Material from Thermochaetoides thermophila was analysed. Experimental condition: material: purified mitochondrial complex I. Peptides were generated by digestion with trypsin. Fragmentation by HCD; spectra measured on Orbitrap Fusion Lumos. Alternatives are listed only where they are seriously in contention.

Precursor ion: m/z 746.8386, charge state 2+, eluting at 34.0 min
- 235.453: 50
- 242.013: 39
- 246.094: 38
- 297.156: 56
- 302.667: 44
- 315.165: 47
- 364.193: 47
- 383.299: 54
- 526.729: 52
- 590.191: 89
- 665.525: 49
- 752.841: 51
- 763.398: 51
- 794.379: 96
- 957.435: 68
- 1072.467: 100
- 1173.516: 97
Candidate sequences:
* GVYTDYENTFQR | very likely, 90%
PTMs: none
Formula: C66H93N17O23
Calculated monoisotopic mass: 1491.6630 Da
Bonds covered: 4 of 11
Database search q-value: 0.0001
Source protein: Fatty acid synthase subunit beta (CTHT_0037750, G0S867)
Location: 1438-1449
Neutral mass: 1491.663 Da
Order not shown by the fragments: G1-Y3, E7-R12
Labelled peaks: 794.38 -> y6; 957.44 -> y7; 1072.47 -> y8; 1173.52 -> y9